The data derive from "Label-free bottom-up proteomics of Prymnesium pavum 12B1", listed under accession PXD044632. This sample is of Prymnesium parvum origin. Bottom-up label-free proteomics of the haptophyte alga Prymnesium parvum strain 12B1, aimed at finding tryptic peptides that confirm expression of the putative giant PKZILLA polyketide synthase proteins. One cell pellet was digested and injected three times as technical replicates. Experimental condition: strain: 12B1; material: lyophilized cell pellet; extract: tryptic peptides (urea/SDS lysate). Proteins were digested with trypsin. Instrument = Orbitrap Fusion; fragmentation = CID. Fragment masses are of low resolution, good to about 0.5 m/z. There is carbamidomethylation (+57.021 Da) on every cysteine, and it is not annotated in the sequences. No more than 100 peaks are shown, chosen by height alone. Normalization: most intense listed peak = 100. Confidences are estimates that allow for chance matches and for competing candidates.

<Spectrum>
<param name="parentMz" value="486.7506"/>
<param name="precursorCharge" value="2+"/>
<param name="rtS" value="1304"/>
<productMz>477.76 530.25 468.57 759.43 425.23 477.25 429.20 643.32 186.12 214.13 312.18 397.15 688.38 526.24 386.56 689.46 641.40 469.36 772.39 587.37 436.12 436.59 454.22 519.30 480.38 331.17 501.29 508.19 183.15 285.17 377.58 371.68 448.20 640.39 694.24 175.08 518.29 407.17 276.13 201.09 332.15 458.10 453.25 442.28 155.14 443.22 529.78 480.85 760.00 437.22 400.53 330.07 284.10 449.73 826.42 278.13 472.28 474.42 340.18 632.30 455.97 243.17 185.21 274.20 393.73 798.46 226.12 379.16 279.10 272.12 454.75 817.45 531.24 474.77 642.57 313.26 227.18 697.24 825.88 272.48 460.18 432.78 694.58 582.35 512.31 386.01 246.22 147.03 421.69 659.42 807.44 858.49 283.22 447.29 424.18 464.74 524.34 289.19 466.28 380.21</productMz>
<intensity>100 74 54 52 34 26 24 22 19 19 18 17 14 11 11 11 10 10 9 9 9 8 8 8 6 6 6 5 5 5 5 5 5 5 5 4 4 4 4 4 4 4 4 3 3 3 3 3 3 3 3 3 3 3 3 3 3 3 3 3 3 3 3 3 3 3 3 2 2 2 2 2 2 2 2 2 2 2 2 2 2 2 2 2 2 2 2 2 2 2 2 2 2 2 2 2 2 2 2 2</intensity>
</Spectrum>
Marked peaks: y2 276.13; y5 587.37; y6 688.38; y7 759.43; b2 214.13; b3 285.17; b6 582.35; b8 826.42; y4-H2O 472.28; a2 186.12; a8 798.46; p-H2O(2+) 477.76
Suggested sequence: NVATPVDEK - very high
Modifications: none; Formula: C41H69N11O16; Theoretical neutral mass: 971.4924 Da; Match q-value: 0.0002; From protein: Calcineurin-like phosphoesterase domain-containing protein (AB1Y20_006877, A0AB34J1X1); Species: Prymnesium parvum; Observed mass: 971.487 Da